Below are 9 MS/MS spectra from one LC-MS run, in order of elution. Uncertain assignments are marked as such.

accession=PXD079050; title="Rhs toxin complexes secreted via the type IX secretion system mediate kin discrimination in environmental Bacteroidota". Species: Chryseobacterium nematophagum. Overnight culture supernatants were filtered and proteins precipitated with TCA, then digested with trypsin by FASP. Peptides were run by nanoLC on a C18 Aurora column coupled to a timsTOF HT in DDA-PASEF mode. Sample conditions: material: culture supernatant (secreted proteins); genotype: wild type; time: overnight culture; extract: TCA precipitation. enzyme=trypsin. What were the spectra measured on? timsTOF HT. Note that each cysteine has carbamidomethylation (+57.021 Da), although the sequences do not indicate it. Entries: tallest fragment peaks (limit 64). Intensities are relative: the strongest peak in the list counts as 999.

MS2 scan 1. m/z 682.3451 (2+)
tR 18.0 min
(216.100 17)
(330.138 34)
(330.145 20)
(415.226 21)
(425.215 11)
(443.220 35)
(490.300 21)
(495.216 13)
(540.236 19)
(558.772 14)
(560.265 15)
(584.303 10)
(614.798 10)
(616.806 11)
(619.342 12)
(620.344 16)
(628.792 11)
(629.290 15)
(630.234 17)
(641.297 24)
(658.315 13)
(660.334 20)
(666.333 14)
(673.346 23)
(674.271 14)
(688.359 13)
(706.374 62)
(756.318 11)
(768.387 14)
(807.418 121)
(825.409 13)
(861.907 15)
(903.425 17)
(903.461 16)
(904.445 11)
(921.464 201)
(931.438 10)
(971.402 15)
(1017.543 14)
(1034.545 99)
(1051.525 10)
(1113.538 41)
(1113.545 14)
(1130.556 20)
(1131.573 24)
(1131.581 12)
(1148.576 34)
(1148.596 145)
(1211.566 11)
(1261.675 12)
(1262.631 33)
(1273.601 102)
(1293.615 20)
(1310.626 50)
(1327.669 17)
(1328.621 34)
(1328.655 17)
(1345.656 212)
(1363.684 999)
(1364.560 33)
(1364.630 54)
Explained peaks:
ion	m/z
precursor	1363.684
y(8)	921.464
y(10)	1148.596
y(7)	807.418
y(9)	1034.545
y(6)	706.374
b(4)	443.220
b(3)	330.138
y(11)	1262.631
y(10)-NH3	1131.573
b(6)-NH3	641.297
precursor-H2O(2+)	673.346
y(4)	490.300
b(5)-NH3	540.236
b(2)	216.100
y(8)-H2O	903.461
b(9)-NH3	971.402
y(6)-H2O	688.359
b(6)	658.315
y(5)	619.342
y(8)-NH3	904.445
b(4)-H2O	425.215
Peptide matches:
  TNNLNTSENTKK [99%]

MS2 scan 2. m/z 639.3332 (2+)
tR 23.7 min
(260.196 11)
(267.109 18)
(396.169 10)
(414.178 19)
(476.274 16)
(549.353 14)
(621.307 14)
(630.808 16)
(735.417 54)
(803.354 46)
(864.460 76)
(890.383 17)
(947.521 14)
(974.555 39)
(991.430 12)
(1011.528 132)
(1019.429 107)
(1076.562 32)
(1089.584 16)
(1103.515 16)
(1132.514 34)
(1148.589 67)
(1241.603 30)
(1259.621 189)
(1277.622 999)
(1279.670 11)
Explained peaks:
ion	m/z
y(9)	974.555
y(10)	1089.584
precursor-NH3(2+)	630.808
y(4)	476.274
Peptide matches:
  STDPSKVSTIDK [70%]
  something else [30%]

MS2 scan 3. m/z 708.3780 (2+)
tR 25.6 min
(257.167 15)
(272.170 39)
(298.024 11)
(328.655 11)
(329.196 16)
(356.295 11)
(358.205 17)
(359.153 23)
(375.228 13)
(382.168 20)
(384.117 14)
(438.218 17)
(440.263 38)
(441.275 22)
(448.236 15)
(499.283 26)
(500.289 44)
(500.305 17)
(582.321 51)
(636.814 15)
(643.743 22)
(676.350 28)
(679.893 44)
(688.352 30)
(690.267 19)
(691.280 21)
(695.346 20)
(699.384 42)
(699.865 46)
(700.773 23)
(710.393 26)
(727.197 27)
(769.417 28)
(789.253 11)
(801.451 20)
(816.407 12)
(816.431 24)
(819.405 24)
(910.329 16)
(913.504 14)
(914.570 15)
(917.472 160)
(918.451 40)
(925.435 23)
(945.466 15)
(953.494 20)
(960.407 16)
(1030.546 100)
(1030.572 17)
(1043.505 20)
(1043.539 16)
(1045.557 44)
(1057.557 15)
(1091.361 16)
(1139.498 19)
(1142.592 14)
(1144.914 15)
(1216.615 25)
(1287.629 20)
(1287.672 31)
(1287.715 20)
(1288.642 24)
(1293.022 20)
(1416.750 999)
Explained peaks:
ion	m/z
y(8)	917.472
y(9)	1030.546
b(6)-H2O	582.321
precursor-NH3(2+)	699.865
precursor-H2O(2+)	699.384
y(2)	272.170
y(12)	1287.672
b(5)	499.283
y(11)	1216.615
y(7)	816.431
b(10)	1043.539
b(8)	816.407
Peptide matches:
  KAGEITSQ(+0.98)INTPR [35%]
  KAGEITSQ(+0.98)LNTPR [35%]
  something else [30%]
The I/L forms fit the peaks equally well.

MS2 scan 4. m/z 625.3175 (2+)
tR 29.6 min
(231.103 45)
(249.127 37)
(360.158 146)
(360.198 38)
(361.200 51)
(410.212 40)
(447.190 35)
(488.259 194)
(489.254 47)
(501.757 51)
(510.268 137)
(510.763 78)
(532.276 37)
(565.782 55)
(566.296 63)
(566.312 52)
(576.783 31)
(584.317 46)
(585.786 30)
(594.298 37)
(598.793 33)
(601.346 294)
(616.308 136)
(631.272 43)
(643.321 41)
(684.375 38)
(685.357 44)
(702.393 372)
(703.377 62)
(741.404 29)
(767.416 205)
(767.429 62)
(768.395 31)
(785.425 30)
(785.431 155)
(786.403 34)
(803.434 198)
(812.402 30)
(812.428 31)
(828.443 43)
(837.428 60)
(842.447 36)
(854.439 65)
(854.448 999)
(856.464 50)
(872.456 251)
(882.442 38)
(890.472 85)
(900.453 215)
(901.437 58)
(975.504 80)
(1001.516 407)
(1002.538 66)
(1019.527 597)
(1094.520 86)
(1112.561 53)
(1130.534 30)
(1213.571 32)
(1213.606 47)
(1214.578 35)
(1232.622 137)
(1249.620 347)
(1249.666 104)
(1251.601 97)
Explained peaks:
ion	m/z
y(8)-H2O	854.448
y(9)	1019.527
y(9)-H2O	1001.516
y(6)	702.393
precursor	1249.620
y(5)	601.346
y(8)	872.456
y(7)	803.434
y(4)	488.259
b(3)-H2O	360.158
y(9)(2+)	510.268
precursor-H2O(2+)	616.308
y(10)-H2O(2+)	565.782
y(9)-NH3(2+)	501.757
y(5)-NH3	584.317
y(6)-NH3	685.357
b(6)-H2O	631.272
y(3)	360.198
y(6)-H2O	684.375
b(4)	447.190
y(7)-NH3	786.403
y(7)-H2O	785.425
Peptide matches:
  TEFS(-18.01)TTLQNAR [75%]
  TEFST(-18.01)TLQNAR [5%]
  something else [20%]
Localization is not certain.

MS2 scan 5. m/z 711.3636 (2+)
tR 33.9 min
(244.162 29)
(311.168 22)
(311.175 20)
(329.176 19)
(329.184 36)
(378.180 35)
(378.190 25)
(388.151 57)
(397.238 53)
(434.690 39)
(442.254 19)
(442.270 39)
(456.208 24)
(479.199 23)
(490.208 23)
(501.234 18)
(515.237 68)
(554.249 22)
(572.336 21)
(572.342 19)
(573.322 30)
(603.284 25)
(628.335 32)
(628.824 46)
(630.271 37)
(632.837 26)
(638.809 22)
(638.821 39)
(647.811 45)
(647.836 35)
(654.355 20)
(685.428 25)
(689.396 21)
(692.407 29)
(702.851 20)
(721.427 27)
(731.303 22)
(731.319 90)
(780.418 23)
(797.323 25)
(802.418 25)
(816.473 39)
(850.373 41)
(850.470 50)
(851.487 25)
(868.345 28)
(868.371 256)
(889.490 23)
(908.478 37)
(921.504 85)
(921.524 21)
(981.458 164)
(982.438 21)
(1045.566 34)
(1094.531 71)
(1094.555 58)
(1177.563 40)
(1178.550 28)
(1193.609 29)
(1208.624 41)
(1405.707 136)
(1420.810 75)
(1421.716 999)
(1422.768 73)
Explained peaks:
ion	m/z
precursor	1421.716
b(7)	850.373
y(7)	816.473
y(9)	1045.566
y(2)	244.162
b(10)	1178.550
y(6)	685.428
precursor-NH3(2+)	702.851
y(5)	572.342
Peptide matches:
  NN(+0.98)FTQMIAKEPK [20%]
  N(+0.98)NFTQMIAKEPK [15%]
  NNFTQ(+0.98)MIAKEPK [5%]
  something else [60%]
Localization is not certain.

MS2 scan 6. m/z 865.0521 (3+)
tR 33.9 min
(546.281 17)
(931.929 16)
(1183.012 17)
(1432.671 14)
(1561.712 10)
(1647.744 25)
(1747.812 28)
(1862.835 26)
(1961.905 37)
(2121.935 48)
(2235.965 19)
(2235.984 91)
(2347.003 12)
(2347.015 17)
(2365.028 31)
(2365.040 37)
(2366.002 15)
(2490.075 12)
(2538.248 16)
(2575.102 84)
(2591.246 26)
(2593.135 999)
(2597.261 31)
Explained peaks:
ion	m/z
precursor	2593.135
y(17)	2121.935
y(16)	1961.905
y(19)	2365.028
y(14)	1747.812
y(15)	1862.835
y(18)	2235.965
y(19)(2+)	1183.012
y(4)	546.281
y(15)(2+)	931.929
y(11)	1432.671
y(19)-H2O	2347.003
y(12)	1561.712
Peptide matches:
  DLENCVDVSEHQ(+0.98)EKTFDHFSR [80%]
  something else [20%]

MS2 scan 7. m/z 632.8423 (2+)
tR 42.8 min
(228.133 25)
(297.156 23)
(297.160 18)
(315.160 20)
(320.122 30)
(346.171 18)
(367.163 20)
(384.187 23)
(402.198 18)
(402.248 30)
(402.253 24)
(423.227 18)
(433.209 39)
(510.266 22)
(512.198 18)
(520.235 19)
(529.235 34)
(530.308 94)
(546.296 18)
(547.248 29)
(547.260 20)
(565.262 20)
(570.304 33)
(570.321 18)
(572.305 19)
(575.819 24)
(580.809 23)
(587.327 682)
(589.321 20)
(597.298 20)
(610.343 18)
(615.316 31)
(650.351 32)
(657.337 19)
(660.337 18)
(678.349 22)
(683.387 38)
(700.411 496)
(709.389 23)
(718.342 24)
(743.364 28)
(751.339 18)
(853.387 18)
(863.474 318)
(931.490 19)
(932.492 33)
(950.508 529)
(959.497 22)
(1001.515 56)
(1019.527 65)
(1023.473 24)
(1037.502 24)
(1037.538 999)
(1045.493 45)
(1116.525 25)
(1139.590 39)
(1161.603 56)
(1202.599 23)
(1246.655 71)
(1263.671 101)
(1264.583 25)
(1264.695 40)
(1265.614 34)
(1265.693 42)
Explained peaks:
ion	m/z
y(9)	1037.538
y(5)	587.327
y(8)	950.508
y(6)	700.411
y(7)	863.474
y(4)	530.308
y(9)-H2O	1019.527
y(6)-NH3	683.387
y(5)-NH3	570.304
y(8)-H2O	932.492
a(6)	650.351
y(3)	402.248
b(5)-H2O	547.248
b(2)	228.133
y(10)(2+)	575.819
b(7)-NH3	718.342
b(4)-H2O	384.187
b(3)-H2O	297.156
y(9)-H2O(2+)	510.266
b(6)	678.349
b(5)	565.262
b(4)	402.198
b(6)-H2O	660.337
Peptide matches:
  NLSSYIGQNIR [99%]

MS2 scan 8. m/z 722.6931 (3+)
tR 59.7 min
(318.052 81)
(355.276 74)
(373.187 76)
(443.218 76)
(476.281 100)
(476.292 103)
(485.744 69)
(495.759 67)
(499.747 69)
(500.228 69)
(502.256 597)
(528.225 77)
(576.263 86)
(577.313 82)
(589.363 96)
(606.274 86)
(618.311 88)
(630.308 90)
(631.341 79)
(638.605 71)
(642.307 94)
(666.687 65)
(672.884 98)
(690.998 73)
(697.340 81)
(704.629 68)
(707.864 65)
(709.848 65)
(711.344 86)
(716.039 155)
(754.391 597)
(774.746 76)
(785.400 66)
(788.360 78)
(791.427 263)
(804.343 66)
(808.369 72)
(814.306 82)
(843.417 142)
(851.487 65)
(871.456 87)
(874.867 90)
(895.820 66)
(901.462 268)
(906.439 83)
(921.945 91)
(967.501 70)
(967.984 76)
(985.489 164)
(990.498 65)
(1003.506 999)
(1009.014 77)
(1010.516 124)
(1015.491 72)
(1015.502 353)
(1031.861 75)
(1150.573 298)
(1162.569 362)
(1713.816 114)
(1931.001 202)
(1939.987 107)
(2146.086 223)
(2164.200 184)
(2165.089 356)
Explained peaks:
ion	m/z
y(9)	1003.506
y(9)(2+)	502.256
b(6)	754.391
b(9)	1162.569
b(8)	1015.502
y(10)	1150.573
b(7)	901.462
y(7)	791.427
y(9)-H2O	985.489
y(4)	476.281
y(5)	589.363
b(10)(2+)	630.308
y(8)	906.439
y(12)-H2O(2+)	697.340
b(4)	528.225
b(8)-NH3(2+)	499.747
a(4)	500.228
Peptide matches:
  NEHFLIFNFPN(+0.98)SDISLTR at M+1 [90%]

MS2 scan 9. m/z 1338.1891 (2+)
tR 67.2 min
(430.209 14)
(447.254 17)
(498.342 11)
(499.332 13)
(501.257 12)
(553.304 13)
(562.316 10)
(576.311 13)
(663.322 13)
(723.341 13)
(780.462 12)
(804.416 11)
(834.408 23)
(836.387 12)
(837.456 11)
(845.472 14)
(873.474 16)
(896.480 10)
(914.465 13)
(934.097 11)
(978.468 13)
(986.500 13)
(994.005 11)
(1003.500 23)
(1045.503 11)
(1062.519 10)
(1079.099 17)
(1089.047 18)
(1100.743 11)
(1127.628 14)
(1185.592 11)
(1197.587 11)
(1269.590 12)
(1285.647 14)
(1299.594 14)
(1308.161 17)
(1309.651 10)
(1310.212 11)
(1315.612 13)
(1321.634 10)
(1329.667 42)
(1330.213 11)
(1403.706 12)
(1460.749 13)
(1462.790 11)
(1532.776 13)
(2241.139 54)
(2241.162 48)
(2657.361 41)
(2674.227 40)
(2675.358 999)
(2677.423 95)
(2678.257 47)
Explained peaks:
ion	m/z
precursor	2675.358
y(21)	2241.139
precursor-NH3(2+)	1329.667
y(8)	834.408
y(5)	447.254
b(8)	873.474
a(8)	845.472
y(14)	1460.749
y(13)	1403.706
y(22)-H2O(2+)	1185.592
y(10)-NH3	1045.503
y(10)	1062.519
Peptide matches:
  LSSFPQ(+0.98)IVDNIGLVELDCLNATGAK [80%]
  something else [20%]